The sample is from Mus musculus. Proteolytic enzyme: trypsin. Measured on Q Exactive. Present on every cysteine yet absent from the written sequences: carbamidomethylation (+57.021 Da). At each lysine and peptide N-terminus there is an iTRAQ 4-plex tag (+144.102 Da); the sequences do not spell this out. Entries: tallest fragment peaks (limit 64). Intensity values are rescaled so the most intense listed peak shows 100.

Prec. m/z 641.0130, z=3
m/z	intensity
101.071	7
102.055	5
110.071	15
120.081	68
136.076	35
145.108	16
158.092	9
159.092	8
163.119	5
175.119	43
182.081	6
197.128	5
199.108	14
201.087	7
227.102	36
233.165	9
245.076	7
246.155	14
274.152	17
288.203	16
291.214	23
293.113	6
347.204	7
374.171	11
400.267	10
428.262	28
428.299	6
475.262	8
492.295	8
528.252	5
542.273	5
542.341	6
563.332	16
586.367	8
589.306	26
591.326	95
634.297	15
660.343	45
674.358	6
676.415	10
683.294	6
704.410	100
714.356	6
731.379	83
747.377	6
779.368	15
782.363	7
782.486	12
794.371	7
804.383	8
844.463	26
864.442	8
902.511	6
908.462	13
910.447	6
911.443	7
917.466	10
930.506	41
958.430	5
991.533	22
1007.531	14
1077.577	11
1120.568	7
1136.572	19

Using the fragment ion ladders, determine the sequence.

From precursor m/z 641.0130 and charge 3+, the neutral mass comes to 1920.017 Da.

y series, C-terminal residue first, counted from water plus a proton (19.018):
y1 175.119: +156.101 = R
y2 246.155: +71.036 = A
y3 347.204: +101.049 = T
y4 475.262: +128.058 = Q
y5 589.306: +114.044 = N
y6 660.343: +71.037 = A
y7 731.379: +71.036 = A
y8 844.463: +113.084 = L/I
y9 991.533: +147.070 = F
y10 1120.568: +129.035 = E
Between the last y ion and the whole peptide (MH+): 800.46 = an unread stretch

b series (read from the N-terminus; start 1.007, a proton):
b ion 428.262: +427.255 = an unread stretch
b ion 591.326: +163.064 = Y
b ion 704.410: +113.084 = L/I
b ion 930.506: +226.096 = a gap (could be E + P, in either order)
b ion 1077.577: +147.071 = F

Joining the ladders at b 704.410 and y 1120.568: 97.05 = P

Putting the steps together: (427.255 Da)YLPEFLAANQTAR. This is not a full sequence. L = Leu or Ile.

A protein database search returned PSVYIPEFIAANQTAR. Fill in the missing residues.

427.255 Da is (itraq4)-PSV, whose residues add up to 427.255.
Whole peptide: calculated 1920.023 Da, measured 1920.017.

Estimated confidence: 99%
Fragment matches: 101.07 Imm-Q; 102.06 Imm-E; 120.08 Imm-F; 136.08 Imm-Y; 145.11 tag ion; 158.09 y1-NH3; 175.12 y1; 199.11 internal-PE-CO; 227.10 internal-PE; 246.16 y2; 347.20 y3; 374.17 internal-PEF; 400.27 a3; 428.26 b3; 475.26 y4; 563.33 a4; 589.31 y5; 591.33 b4; 660.34 y6; 676.42 a5; 704.41 b5; 714.36 y7-NH3; 731.38 y7; 844.46 y8; 902.51 a7; 930.51 b7; 991.53 y9; 1077.58 b8; 1120.57 y10